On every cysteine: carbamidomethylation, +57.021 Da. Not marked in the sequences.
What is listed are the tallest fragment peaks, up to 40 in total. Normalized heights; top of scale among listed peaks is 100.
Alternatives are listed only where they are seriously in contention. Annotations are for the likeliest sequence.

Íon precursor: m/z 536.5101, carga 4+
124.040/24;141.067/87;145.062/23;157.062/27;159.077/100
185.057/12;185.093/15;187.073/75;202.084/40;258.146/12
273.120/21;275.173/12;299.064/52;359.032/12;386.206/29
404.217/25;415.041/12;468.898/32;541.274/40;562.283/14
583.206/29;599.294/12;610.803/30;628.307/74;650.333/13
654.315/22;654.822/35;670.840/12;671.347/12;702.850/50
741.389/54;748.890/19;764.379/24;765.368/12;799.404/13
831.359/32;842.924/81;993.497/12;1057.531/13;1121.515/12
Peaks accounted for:
y2: 275.17
y3: 404.22
y4: 541.27
y5: 628.31
y6: 741.39
y12++: 748.89
y13++: 799.40
y14++: 842.92
y14+++: 562.28
b2: 187.07
y2-NH3: 258.15
y3-H2O: 386.21
a2: 159.08
SG internal: 145.06
SGQ internal: 273.12
Leading candidate: GESGQSTNREQDLLSHEQK, 99%
PTMs: none
Calculated mass: 2141.9938 Da
Error: +8.2 ppm
Share of listed intensity explained: 48%
Bonds covered: 9 of 18
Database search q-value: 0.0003
Protein match: Semenogelin-1 (SEMG1, P04279)
Residues: 405-423
Observed mass: 2142.011 Da

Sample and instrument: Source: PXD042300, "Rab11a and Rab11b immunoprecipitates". The biological material was derived from Homo sapiens. Recorded for this sample: strain: HEK293T; material: cell lysate immunoprecipitate; genotype: transient overexpression of 3xFLAG-RAB11B; treatment: pull-down bait: FLAG-RAB11B; extract: anti-FLAG M2 immunoprecipitate, SDS-PAGE in-gel trypsin digest. The proteins had been digested by trypsin. The peptide ions were fragmented by HCD; the mass spectrometer was Q Exactive HF.